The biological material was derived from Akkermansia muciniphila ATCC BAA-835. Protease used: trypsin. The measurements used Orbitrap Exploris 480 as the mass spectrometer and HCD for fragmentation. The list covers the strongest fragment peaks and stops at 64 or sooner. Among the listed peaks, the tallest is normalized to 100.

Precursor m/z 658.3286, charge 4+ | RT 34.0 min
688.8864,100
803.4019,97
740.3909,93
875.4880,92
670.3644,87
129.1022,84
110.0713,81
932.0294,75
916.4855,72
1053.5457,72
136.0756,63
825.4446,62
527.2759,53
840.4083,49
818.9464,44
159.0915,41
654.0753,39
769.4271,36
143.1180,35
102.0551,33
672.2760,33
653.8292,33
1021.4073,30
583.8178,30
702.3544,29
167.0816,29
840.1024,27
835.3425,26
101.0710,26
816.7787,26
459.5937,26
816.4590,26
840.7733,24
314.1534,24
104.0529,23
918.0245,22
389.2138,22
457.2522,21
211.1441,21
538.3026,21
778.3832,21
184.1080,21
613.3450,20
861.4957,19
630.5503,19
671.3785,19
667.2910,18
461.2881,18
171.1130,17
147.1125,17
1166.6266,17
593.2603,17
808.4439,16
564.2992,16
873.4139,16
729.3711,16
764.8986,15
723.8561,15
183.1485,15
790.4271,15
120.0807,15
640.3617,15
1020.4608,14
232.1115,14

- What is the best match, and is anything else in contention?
  QMWKDYEGICPIIHITNAQNQK
Match probability: 99%
Other contenders: nothing close

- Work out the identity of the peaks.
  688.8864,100 y12^2
803.4019,97 y7
740.3909,93 y13^2
875.4880,92 ?
670.3644,87 ?
129.1022,84 y1-H2O
110.0713,81 immonium H
932.0294,75 ?
916.4855,72 y8
1053.5457,72 y9
136.0756,63 immonium Y
825.4446,62 y15^2
527.2759,53 y9^2
840.4083,49 ?
818.9464,44 ?
159.0915,41 immonium W
654.0753,39 p-NH3^4
769.4271,36 ?
143.1180,35 internal GI-CO
102.0551,33 immonium E
672.2760,33 b5-NH3
653.8292,33 p-H2O^4
1021.4073,30 b8-NH3
583.8178,30 y10^2
702.3544,29 y6
167.0816,29 ?
840.1024,27 ?
835.3425,26 b6-NH3
101.0710,26 a1
816.7787,26 ?
459.5937,26 y12^3
816.4590,26 ?
840.7733,24 ?
314.1534,24 internal ICP
104.0529,23 immonium M
918.0245,22 ?
389.2138,22 y3
457.2522,21 ?
211.1441,21 internal PI
538.3026,21 ?
778.3832,21 ?
184.1080,21 ?
613.3450,20 ?
861.4957,19 ?
630.5503,19 ?
671.3785,19 ?
667.2910,18 b11-H2O^2
461.2881,18 internal PIIH
171.1130,17 internal GI
147.1125,17 y1
1166.6266,17 y10
593.2603,17 ?
808.4439,16 ?
564.2992,16 ?
873.4139,16 ?
729.3711,16 ?
764.8986,15 ?
723.8561,15 ?
183.1485,15 internal PI-CO
790.4271,15 ?
120.0807,15 ?
640.3617,15 y11^2
1020.4608,14 ?
232.1115,14 a2
Probably mixed in: LAAEFAERPPRGEIVLLVGGVNAPR, charge 4, m/z 658.62; its peaks: 457.2522 [y4]; 613.3450 [y6]; 670.3644 [y7]; 769.4271 [y8]